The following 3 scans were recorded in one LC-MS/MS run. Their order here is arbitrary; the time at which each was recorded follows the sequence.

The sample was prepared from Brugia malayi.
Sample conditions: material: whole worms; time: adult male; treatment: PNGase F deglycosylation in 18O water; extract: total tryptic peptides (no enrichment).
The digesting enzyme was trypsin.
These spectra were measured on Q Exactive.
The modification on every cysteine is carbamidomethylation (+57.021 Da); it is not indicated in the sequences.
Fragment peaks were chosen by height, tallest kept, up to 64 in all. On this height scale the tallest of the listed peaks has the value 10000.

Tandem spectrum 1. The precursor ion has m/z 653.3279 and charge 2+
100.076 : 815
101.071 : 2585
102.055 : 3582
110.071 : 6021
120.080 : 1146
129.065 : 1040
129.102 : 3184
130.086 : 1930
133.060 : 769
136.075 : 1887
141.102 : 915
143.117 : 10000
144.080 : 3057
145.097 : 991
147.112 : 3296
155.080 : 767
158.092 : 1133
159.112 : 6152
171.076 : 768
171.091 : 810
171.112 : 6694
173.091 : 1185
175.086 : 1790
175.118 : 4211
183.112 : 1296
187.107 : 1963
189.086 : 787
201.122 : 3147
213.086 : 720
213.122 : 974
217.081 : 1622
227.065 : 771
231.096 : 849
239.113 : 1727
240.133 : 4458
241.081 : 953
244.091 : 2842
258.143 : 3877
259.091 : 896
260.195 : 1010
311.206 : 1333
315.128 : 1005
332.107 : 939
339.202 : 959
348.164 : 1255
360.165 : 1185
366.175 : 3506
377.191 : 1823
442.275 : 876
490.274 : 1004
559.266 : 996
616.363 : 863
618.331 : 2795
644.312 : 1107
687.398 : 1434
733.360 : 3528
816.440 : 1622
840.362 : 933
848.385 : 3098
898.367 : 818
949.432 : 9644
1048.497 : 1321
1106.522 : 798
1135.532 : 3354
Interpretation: GLSVTDDQLW(ox)R, highly likely
Labelled peaks: y1 = 175.12, y2 = 377.19, y3 = 490.27, y4 = 618.33, y5 = 733.36, y6 = 848.39, y7 = 949.43, y8 = 1048.50, y9 = 1135.53, b2 = 171.11, b3 = 258.14, y1-NH3 = 158.09, y2-NH3 = 360.17, y9-H2O^2 = 559.27, b3-H2O = 240.13, b4-H2O = 339.20, a2 = 143.12, precursor-H2O^2 = 644.31, internal SV-CO = 159.11, internal LS-H2O = 183.11, internal SV = 187.11, internal TD-CO = 189.09, internal LS = 201.12, internal TD = 217.08, internal DQ = 244.09, internal TDD = 332.11, Imm-Q = 101.07
tR = 135.9 min

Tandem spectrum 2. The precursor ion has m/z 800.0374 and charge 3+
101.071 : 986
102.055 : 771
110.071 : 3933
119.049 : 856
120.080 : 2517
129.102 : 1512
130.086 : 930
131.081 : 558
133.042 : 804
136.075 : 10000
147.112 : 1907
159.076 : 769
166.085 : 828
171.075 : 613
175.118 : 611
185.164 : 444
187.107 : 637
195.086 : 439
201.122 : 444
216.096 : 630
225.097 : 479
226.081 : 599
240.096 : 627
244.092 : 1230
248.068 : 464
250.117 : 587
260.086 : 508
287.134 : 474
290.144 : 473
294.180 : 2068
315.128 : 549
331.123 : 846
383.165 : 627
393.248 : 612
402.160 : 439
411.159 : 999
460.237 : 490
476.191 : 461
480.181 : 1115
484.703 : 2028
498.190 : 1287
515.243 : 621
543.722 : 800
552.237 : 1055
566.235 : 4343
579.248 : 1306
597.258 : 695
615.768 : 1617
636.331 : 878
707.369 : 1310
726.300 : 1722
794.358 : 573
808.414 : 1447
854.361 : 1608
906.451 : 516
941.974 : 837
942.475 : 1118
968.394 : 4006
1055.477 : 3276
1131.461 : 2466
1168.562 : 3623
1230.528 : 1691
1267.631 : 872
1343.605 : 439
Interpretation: N(deam)GTHSVEQNYVLSCTANEVFK, highly likely
Labelled peaks: y1 = 147.11, y2 = 294.18, y3 = 393.25, y5 = 636.33, y6 = 707.37, y7 = 808.41, y9 = 1055.48, y10 = 1168.56, y11 = 1267.63, b4 = 411.16, b5 = 498.19, b6 = 597.26, b7 = 726.30, b8 = 854.36, b9 = 968.39, b9^2 = 484.70, b10 = 1131.46, b10^2 = 566.24, b11 = 1230.53, b11^2 = 615.77, b12 = 1343.61, y1-H2O = 129.10, y1-NH3 = 130.09, b5-H2O = 480.18, b6-H2O = 579.25, b9-NH3^2 = 476.19, a4 = 383.17, precursor-NH3^3 = 794.36, internal GT-CO = 131.08, internal GT = 159.08, internal SV = 187.11, internal LS = 201.12, internal NE-CO = 216.10, internal HS = 225.10, internal NE-H2O = 226.08, internal NE = 244.09, internal SC = 248.07, internal TAN = 287.13, internal ANE = 315.13, Imm-Q = 101.07, Imm-E = 102.06, Imm-H = 110.07, Imm-F = 120.08, Imm-C(cam) = 133.04, Imm-Y = 136.08
tR = 143.6 min

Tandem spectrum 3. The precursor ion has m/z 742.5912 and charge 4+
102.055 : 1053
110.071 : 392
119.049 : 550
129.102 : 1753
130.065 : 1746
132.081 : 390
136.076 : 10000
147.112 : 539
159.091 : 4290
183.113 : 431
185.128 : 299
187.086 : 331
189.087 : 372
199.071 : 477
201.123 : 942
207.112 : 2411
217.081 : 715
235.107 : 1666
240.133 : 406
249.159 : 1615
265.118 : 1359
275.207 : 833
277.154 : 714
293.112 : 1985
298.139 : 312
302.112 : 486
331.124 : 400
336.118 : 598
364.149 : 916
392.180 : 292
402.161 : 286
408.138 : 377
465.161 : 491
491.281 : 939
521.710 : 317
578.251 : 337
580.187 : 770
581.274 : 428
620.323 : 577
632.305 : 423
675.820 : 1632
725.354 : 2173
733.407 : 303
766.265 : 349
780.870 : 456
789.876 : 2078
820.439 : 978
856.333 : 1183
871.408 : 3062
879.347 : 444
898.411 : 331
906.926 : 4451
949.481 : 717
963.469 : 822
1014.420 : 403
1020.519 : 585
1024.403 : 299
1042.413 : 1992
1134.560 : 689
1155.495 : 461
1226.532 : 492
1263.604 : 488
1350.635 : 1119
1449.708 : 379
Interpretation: IYN(deam)GYEDWIAYEVSENAESLESEKK, almost certain
Labelled peaks: y1 = 147.11, y2 = 275.21, y4 = 491.28, y5 = 620.32, y6 = 733.41, y7 = 820.44, y8 = 949.48, y9 = 1020.52, y10 = 1134.56, y11 = 1263.60, y11^2 = 632.31, y12 = 1350.64, y12^2 = 675.82, y13 = 1449.71, y13^2 = 725.35, y14^2 = 789.88, y15^2 = 871.41, y15^3 = 581.27, y16^2 = 906.93, y17^2 = 963.47, b2 = 277.15, b3 = 392.18, b7 = 856.33, b8 = 1042.41, b9 = 1155.50, b10 = 1226.53, y1-H2O = 129.10, y14-H2O^2 = 780.87, y16-NH3^2 = 898.41, b8-H2O = 1024.40, a2 = 249.16, a8 = 1014.42, internal SL-H2O = 183.11, internal IA = 185.13, internal SE-CO = 189.09, internal SE-H2O = 199.07, internal SL = 201.12, internal AY-CO = 207.11, internal SE = 217.08, internal AY = 235.11, internal YE-CO = 265.12, internal YE = 293.11, internal DW = 302.11, internal SEN = 331.12, internal YN(deam)G = 336.12, internal AYE = 364.15, internal SENA = 402.16, internal YED = 408.14, internal N(deam)GYE = 465.16, Imm-E = 102.06, Imm-Y = 136.08, Imm-W = 159.09
tR = 162.4 min